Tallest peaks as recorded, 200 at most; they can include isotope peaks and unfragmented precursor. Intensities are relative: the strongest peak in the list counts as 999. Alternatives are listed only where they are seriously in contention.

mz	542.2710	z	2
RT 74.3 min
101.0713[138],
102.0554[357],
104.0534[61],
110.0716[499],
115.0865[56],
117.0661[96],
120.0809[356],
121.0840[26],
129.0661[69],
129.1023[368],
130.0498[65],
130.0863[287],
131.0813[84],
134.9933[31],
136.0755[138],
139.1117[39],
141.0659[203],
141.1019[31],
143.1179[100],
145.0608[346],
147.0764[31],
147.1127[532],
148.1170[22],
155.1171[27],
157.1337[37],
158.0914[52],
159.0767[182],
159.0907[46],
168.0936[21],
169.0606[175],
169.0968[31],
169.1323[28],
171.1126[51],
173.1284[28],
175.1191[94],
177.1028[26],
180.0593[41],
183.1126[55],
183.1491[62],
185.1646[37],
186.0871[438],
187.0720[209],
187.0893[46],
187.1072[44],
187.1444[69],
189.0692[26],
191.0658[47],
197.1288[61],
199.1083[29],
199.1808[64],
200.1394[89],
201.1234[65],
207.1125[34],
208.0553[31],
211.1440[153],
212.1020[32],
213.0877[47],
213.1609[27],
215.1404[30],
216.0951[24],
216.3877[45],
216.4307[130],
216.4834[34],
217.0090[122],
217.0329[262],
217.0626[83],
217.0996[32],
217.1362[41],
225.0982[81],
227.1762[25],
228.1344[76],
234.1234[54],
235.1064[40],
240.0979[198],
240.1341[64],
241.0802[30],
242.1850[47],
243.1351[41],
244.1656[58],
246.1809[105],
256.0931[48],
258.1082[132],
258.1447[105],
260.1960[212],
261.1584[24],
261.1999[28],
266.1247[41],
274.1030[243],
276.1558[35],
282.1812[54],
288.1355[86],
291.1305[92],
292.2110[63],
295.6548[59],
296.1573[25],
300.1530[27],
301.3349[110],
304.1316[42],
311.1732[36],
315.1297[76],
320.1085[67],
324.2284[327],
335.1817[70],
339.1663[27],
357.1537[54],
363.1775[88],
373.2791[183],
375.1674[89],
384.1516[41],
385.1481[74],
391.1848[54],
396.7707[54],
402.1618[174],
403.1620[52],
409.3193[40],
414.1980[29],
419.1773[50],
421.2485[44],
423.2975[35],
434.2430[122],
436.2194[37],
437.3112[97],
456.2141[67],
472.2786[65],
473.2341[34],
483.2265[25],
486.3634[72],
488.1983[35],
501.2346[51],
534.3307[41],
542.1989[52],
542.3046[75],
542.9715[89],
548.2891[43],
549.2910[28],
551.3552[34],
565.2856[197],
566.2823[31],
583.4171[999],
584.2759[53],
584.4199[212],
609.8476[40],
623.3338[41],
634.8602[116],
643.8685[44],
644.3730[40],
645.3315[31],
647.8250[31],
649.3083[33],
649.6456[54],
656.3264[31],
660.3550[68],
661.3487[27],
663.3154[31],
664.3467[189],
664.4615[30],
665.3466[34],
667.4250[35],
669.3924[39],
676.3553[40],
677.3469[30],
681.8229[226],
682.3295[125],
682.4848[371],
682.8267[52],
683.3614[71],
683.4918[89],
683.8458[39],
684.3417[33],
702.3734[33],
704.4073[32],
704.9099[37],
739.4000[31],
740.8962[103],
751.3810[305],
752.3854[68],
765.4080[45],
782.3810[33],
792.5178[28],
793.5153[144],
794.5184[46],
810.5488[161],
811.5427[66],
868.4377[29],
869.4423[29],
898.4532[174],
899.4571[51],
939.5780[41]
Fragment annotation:
147.1127 → y1
246.1809 → y2
434.2430 → y4
565.2856 → y5
664.3467 → y6
751.3810 → y7
898.4532 → y8
186.0871 → b2
129.1023 → y1-H2O
130.0863 → y1-NH3
169.0606 → b2-NH3
158.0914 → a2
288.1355 → int. VMG
320.1085 → int. MGM
375.1674 → int. SVMG
419.1773 → int. VMGM
104.0534 → M immonium
120.0809 → F immonium
121.0840 → F immonium M+1
148.1170 → y1 M+1
187.0893 → b2 M+1
665.3466 → y6 M+1
752.3854 → y7 M+1
899.4571 → y8 M+1
Rank 1: ANFSVMGMVK (high, 99%)
Molecular formula: C47H78N12O13S2 | Calculated monoisotopic mass: 1082.5253 Da | Precursor error: +2.0 ppm | Share of listed intensity explained: 23% | Bond coverage: 7 of 9 | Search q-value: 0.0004 | Species: Mus musculus | Order not fixed by the main ion series: A1-N2, G7-M8
Apparently also in the isolation window: SGEQVPLLLK/2 at m/z 542.32, with b2 145.0608, y2 260.1960, b3 274.1030, y3 373.2791, b4 402.1618, y4 486.3634, y5 583.4171, y6 682.4848, y7 810.5488

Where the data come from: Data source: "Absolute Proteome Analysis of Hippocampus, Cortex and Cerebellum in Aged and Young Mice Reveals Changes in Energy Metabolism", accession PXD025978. The material is from Mus musculus. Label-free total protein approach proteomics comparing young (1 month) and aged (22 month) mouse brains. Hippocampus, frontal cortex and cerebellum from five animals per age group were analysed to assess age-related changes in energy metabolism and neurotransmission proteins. Experimental condition: strain: C57BL/10J; extract: SDS lysate, MED FASP LysC and trypsin digest. Digestion: trypsin. Acquisition: HCD on Q Exactive HF.